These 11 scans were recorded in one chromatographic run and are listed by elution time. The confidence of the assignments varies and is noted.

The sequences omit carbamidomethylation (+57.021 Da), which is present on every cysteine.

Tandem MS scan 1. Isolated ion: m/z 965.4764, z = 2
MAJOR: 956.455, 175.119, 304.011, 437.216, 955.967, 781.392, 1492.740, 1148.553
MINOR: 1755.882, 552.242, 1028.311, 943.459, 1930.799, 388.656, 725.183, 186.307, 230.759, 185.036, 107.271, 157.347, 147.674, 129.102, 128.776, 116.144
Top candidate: RIHATSDELKPEDFDR as its M+1 isotope
Estimated confidence: 0.80
Close rivals: something unlisted (0.20)
Fragment assignments:
y1 175.12
y3 437.22
y4 552.24
b7 781.39
p-H2O++ 955.97
p-NH3++ 956.46
y9 1148.55
b13 1492.74

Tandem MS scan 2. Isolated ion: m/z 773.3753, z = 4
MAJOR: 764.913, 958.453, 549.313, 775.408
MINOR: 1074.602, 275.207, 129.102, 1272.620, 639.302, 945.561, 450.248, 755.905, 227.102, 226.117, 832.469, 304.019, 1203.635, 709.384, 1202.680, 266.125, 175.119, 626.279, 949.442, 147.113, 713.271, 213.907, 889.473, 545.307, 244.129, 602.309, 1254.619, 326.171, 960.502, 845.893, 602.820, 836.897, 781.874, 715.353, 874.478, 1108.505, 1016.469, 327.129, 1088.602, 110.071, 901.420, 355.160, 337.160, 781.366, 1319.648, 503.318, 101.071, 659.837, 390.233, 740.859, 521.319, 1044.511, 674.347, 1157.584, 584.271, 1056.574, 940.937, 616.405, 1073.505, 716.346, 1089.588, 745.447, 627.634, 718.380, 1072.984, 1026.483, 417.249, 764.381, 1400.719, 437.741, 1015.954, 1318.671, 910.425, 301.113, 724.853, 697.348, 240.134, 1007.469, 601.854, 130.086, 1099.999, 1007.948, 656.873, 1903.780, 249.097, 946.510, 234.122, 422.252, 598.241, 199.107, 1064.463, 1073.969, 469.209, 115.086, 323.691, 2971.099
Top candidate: HQAIVPEVANDPQENEN[+0.9840]DKASKEQLER as its M+1 isotope
Estimated confidence: 0.90
Modifications: deamidation on N17; Calculated monoisotopic mass: 3088.4697 Da
Fragment assignments:
imm(Q) 101.07
imm(H) 110.07
y1 175.12
PE-CO internal 199.11
PQ internal 226.12
PE internal 227.10
DK internal 244.13
b2-NH3 249.10
b2 266.13
AND internal 301.11
b6++ 323.69
VPE internal 326.17
NDP internal 327.13
b3 337.16
PQE internal 355.16
y3 417.25
a4 422.25
b8++ 437.74
b4 450.25
a5 521.32
y4 545.31
b5 549.31
y10++ 602.31
PEVAND internal 626.28
y16+++ 639.30
y11++ 659.84
y5 674.35
PQENEN[+0.9840] internal 713.27
y12-H2O++ 715.35
b7 775.41
y13++ 781.37
y13++ isotope 781.87
y14-H2O++ 836.90
y14++ 845.89
b8 874.48
y7 889.47
y15-NH3++ 901.42
y16-H2O++ 949.44
y16++ 958.45
y8 960.50
y17-NH3++ 1007.47
y17++ 1015.95
y18-NH3++ 1064.46
y18++ 1072.98
y9 1088.60
y19-NH3++ 1100.00
y19++ 1108.51
y10 1203.64
b12-NH3 1254.62
y11 1318.67

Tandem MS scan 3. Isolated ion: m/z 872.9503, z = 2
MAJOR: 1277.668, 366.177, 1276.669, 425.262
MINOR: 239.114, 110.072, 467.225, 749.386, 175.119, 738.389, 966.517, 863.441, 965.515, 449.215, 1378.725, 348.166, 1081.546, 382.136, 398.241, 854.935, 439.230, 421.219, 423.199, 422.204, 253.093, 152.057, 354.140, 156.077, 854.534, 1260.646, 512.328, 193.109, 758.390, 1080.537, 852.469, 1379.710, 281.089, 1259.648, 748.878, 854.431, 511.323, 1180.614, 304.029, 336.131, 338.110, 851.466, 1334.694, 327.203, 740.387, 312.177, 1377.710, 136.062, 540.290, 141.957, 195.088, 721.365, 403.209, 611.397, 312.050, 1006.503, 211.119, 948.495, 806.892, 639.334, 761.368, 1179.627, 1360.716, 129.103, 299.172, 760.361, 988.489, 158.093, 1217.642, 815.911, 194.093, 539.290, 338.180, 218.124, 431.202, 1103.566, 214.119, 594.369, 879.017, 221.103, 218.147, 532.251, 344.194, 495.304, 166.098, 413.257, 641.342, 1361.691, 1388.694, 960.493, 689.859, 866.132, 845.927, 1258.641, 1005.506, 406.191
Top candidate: IDHTPVDNLPTDLHR as its M+2 isotope
Estimated confidence: 0.99
Modifications: none; Calculated monoisotopic mass: 1741.8747 Da
Fragment assignments:
imm(H) 110.07
y1-NH3 158.09
y1 175.12
HT-CO internal 211.12
HT-H2O internal 221.10
HT internal 239.11
DH internal 253.09
y2 312.18
DHT-H2O internal 336.13
a3 338.18
b3-H2O 348.17
DHT internal 354.14
b3 366.18
y3 425.26
a4 439.23
b4-H2O 449.22
b4 467.23
y4 540.29
y5 641.34
y6-NH3 721.37
y6 738.39
y13-H2O++ 748.88
y13-NH3++ 749.39
b7-H2O 760.36
b7-H2O isotope 761.37
y14-NH3++ 806.89
y7 851.47
y7 isotope 852.47
p-NH3++ 863.44
y8-NH3 948.50
y8 965.52
y8 isotope 966.52
b9 1005.51
b9 isotope 1006.50
y9 1080.54
y9 isotope 1081.55
y10 1179.63
y11-H2O 1258.64
y11-NH3 1259.65
y11-NH3 isotope 1260.65
y11 1276.67
y11 isotope 1277.67
y12 1377.71
y12 isotope 1378.73

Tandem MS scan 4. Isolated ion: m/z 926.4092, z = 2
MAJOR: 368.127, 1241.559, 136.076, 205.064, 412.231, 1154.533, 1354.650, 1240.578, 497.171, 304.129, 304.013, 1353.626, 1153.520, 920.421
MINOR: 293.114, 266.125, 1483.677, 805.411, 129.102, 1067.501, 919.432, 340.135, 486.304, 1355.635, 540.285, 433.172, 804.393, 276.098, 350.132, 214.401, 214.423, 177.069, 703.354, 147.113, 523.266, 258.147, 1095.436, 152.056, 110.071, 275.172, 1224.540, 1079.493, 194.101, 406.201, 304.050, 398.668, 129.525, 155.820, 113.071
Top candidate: M[+15.9949]GYELSSFDTYQHQK as its M+2 isotope
Estimated confidence: 0.99
Modifications: oxidation on M1; Calculated monoisotopic mass: 1848.7989 Da
Fragment assignments:
imm(H) 110.07
y1-H2O 129.10
imm(Y) 136.08
y1 147.11
a2 177.07
b2 205.06
y2-NH3 258.15
QH internal 266.13
y2 275.17
YE internal 293.11
b3-CH4SO 304.13
a3 340.14
b3 368.13
y3 412.23
b4-CH4SO 433.17
b4 497.17
y4-NH3 523.27
y4 540.29
y5 703.35
y6 804.39
y7 919.43
y9 1153.52
y9 isotope 1154.53
y10 1240.58
y11 1353.63

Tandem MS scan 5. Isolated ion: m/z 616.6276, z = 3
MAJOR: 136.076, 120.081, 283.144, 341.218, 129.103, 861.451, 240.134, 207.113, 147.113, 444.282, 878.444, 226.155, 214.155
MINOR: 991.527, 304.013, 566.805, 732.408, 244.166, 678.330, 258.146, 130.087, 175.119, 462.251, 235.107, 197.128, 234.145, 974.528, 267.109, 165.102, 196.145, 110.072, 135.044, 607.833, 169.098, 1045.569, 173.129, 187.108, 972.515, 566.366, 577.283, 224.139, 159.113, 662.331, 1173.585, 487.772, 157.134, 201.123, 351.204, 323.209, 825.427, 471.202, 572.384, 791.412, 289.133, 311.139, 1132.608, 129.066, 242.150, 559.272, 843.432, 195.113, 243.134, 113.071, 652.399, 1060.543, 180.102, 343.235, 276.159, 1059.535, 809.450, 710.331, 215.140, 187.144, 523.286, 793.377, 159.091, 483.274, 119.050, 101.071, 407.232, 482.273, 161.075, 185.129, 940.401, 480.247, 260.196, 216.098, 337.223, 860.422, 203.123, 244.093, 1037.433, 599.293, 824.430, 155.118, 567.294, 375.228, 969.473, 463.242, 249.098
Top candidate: YFSFENSYNEPKPPK as its M+1 isotope
Estimated confidence: 0.99
Modifications: none; Calculated monoisotopic mass: 1845.8574 Da
Fragment assignments:
imm(F) 120.08
y1-H2O 129.10
y1-NH3 130.09
imm(Y) 136.08
y1 147.11
y2-H2O 226.16
y2 244.17
a2 283.14
b2 311.14
y3-H2O 323.21
y3 341.22
y5 566.37
y7 809.45
y8 972.52
y9 1059.54
y9 isotope 1060.54
y10 1173.59

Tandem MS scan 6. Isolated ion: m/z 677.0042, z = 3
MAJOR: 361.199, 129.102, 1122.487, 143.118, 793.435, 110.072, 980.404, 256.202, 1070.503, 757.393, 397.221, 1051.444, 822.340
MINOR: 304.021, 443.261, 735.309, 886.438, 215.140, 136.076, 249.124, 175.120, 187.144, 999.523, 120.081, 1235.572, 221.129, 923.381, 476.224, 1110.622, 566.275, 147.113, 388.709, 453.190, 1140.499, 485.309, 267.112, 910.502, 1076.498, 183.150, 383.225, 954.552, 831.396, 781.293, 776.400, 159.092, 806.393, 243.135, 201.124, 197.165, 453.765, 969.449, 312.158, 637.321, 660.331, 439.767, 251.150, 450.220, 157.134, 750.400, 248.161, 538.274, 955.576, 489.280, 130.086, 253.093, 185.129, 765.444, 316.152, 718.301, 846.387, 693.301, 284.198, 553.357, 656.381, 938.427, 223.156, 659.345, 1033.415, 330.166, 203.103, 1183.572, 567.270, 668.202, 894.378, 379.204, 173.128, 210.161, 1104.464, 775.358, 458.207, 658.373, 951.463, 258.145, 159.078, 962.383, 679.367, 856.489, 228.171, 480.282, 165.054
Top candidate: KVIWEHIAAGTSGSDDWR as its M+1 isotope
Estimated confidence: 0.99
Modifications: none; Calculated monoisotopic mass: 2026.9861 Da
Fragment assignments:
imm(H) 110.07
imm(W) 159.09
y1 175.12
b2-H2O 210.16
b2 228.17
y2 361.20
b6-NH3++ 388.71
b6++ 397.22
y8-H2O++ 453.19
b7++ 453.77
y3-H2O 458.21
y3 476.22
b8-H2O++ 480.28
b8++ 489.28
IWEH internal 566.28
b5 656.38
y6 735.31
a6 765.44
b6-NH3 776.40
b6 793.44
y7 822.34
y8 923.38
y9-H2O 962.38
y9 980.40
y10 1051.44
y11-H2O 1104.46
y11 1122.49
y12 1235.57

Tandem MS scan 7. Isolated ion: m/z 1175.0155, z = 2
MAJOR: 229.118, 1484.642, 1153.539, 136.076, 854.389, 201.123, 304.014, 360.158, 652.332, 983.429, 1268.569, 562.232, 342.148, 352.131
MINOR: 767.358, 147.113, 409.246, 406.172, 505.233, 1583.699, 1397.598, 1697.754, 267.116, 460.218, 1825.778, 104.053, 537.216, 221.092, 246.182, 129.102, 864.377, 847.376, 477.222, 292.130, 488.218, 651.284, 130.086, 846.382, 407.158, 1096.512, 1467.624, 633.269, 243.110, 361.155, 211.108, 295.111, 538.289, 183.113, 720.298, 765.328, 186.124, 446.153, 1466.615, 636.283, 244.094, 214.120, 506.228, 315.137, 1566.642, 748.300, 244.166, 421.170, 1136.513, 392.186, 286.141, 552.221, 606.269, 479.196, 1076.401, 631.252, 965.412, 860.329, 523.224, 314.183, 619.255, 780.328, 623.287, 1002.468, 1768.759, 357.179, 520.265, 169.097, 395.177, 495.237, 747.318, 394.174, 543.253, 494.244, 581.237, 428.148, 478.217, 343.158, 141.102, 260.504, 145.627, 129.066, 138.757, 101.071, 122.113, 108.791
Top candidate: EVMYGANVSEDGLESDNEYVK as its M+1 isotope
Estimated confidence: 0.99
Modifications: none; Calculated monoisotopic mass: 2347.0162 Da
Fragment assignments:
GA-CO internal 101.07
imm(M) 104.05
GA internal 129.07
y1-H2O 129.10
y1-NH3 130.09
imm(Y) 136.08
y1 147.11
NV-CO internal 186.12
a2 201.12
b2-H2O 211.11
NV internal 214.12
YG internal 221.09
b2 229.12
GAN internal 243.11
NE internal 244.09
y2 246.18
MY-CO internal 267.12
DGL internal 286.14
YGA internal 292.13
MY internal 295.11
b3-H2O 342.15
MYG internal 352.13
b3 360.16
EYV internal 392.19
YGAN internal 406.17
NEY internal 407.16
y3 409.25
ESDN internal 446.15
NEYV internal 506.23
b4 523.22
y4 538.29
b5-H2O 562.23
a6 623.29
b6-H2O 633.27
b6 651.28
y5 652.33
b7-H2O 747.32
b7-NH3 748.30
b7 765.33
y6 767.36
b8-H2O 846.38
b8-NH3 847.38
y7 854.39
y8-H2O 965.41
y8 983.43
y9 1096.51
y10-NH3 1136.51
y10 1153.54
y11 1268.57
y12 1397.60
y13-H2O 1466.62
y13-NH3 1467.62
y13 1484.64
y14 1583.70
y15 1697.75

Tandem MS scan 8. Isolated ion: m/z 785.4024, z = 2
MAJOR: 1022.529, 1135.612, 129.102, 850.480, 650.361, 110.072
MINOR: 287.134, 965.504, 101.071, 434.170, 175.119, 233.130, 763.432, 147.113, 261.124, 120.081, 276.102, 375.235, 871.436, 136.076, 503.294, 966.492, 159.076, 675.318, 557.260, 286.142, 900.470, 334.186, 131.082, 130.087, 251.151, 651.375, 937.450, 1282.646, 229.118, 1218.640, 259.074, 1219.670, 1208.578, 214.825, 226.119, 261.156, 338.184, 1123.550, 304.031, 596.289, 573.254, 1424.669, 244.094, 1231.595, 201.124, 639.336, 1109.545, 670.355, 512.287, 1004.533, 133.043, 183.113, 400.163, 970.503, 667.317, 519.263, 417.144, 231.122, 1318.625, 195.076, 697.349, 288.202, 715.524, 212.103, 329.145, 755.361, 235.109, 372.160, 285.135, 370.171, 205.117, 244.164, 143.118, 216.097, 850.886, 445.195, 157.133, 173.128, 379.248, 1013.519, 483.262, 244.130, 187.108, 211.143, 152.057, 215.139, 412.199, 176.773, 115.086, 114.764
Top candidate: SAQM[+15.9949]LGDSIFQTVR as its M+1 isotope
Estimated confidence: 0.90
Modifications: oxidation on M4; Calculated monoisotopic mass: 1567.7664 Da
Fragment assignments:
imm(Q) 101.07
imm(F) 120.08
a2 131.08
b2 159.08
y1 175.12
LGD internal 286.14
b3 287.13
b4-CH4SO 370.17
y3 375.24
b4-NH3 417.14
b4 434.17
y8++ 483.26
y4 503.29
y5 650.36
y12-NH3++ 697.35
y7 850.48
y8 965.50
y9 1022.53
y10 1135.61
y11-CH4SO 1218.64
b12-CH4SO 1231.60
y11 1282.65

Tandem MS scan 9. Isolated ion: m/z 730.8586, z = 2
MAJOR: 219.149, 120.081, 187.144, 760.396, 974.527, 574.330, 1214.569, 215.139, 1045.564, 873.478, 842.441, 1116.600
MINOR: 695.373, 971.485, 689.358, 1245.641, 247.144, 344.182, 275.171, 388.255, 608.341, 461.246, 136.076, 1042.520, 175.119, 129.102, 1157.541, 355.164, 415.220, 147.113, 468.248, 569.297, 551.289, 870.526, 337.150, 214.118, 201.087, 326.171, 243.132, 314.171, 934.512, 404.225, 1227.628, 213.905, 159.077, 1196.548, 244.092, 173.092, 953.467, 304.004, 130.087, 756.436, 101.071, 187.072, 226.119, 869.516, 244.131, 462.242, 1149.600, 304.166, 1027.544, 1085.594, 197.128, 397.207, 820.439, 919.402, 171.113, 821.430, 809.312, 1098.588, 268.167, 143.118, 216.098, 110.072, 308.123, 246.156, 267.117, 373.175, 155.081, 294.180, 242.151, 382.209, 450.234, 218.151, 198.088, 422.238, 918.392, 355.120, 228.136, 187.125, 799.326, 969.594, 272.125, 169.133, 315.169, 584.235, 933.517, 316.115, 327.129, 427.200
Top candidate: FVGN[+0.9840]AEFSGYIGAK
Estimated confidence: 0.90
Modifications: deamidation on N4; Calculated monoisotopic mass: 1459.6983 Da
Fragment assignments:
imm(F) 120.08
y1-H2O 129.10
y1-NH3 130.09
imm(Y) 136.08
y1 147.11
y2 218.15
a2 219.15
IGA internal 242.15
GN[+0.9840]A internal 244.09
b2 247.14
VGN[+0.9840] internal 272.13
y3 275.17
b3 304.17
SGY internal 308.12
N[+0.9840]AE internal 316.12
y4 388.26
y6 608.34
y7 695.37
y8 842.44
y9-H2O 953.47
y9 971.49
y10 1042.52
y11 1157.54
y12-H2O 1196.55
y12 1214.57

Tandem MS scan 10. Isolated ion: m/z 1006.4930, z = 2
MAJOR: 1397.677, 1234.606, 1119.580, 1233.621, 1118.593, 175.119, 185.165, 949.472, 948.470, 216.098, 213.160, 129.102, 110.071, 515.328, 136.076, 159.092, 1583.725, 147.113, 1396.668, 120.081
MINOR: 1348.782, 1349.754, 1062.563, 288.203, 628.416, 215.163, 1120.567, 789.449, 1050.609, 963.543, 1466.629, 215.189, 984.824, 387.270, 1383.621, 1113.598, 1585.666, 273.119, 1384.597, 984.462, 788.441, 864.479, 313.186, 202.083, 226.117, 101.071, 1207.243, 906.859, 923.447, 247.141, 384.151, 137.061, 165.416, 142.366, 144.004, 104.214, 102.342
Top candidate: VLSQGEYDGICCLGAVIR as its M+2 isotope
Estimated confidence: 0.95
Modifications: only the fixed ones; Calculated monoisotopic mass: 2008.9710 Da
Fragment assignments:
imm(Q) 101.07
imm(Y) 136.08
y1 175.12
a2 185.17
b2 213.16
SQG internal 273.12
y2 288.20
y3 387.27
y5 515.33
y6 628.42
y7 788.44
y7 isotope 789.45
y8 948.47
y8 isotope 949.47
y10 1118.59
y11 1233.62
y12 1396.67
y12 isotope 1397.68

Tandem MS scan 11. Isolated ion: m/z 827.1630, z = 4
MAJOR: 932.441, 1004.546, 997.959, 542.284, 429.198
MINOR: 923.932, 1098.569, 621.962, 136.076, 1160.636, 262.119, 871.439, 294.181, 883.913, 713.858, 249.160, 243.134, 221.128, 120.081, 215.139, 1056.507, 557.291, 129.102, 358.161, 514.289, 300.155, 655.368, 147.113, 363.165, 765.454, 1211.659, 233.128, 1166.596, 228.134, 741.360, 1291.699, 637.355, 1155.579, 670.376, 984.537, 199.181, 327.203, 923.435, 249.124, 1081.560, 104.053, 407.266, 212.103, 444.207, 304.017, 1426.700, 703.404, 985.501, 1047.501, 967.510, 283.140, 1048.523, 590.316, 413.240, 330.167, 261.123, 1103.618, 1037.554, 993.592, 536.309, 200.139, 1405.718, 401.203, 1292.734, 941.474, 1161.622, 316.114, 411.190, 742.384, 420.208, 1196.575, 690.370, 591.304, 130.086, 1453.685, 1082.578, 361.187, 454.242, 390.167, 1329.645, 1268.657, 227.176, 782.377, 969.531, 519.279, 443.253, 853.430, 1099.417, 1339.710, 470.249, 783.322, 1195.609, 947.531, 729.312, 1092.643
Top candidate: LEDAIITDINLVMPNAQEQN[+0.9840]NSDKTELFK as its M+1 isotope
Estimated confidence: 0.60
Close rivals: LEDAIITDINLVMPNAQEQNN[+0.9840]SDKTELFK as its M+1 isotope (0.10); LEDAIITDINLVMPNAQEQ[+0.9840]NNSDKTELFK as its M+1 isotope (0.10); something unlisted (0.20)
Fragment assignments (best match):
imm(M) 104.05
imm(F) 120.08
y1-H2O 129.10
y1-NH3 130.09
y1 147.11
II-CO internal 199.18
IN-CO internal 200.14
PN internal 212.10
a2 215.14
II internal 227.18
IN internal 228.13
b2 243.13
PNA internal 283.14
y2 294.18
DAI internal 300.16
EDA internal 316.11
NLV internal 327.20
a3 330.17
b3 358.16
y9+++ 361.19
a4 401.20
y3 407.27
b4-H2O 411.19
DAII internal 413.24
b4 429.20
IITD internal 443.25
TDIN internal 444.21
a5 514.29
y4-NH3 519.28
y4 536.31
b5 542.28
y16+++ 621.96
y5 637.36
b6 655.37
y6 765.45
y13-H2O++ 782.38
b8-H2O 853.43
b8 871.44
y15++ 883.91
y16-H2O++ 923.44
y16-NH3++ 923.93
y16++ 932.44
y8 967.51
y17++ 997.96
y18++ 1047.50
y9 1081.56
b10 1098.57
y10 1196.58
b11 1211.66
y12 1453.69

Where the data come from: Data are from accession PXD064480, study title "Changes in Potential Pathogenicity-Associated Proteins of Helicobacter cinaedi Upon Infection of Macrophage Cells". The sample material stems from Helicobacter cinaedi CCUG 18818 = ATCC BAA-847. Conditions of this sample: strain: ATCC BAA-847. The digest was prepared with trypsin. Data acquired on Q Exactive HF.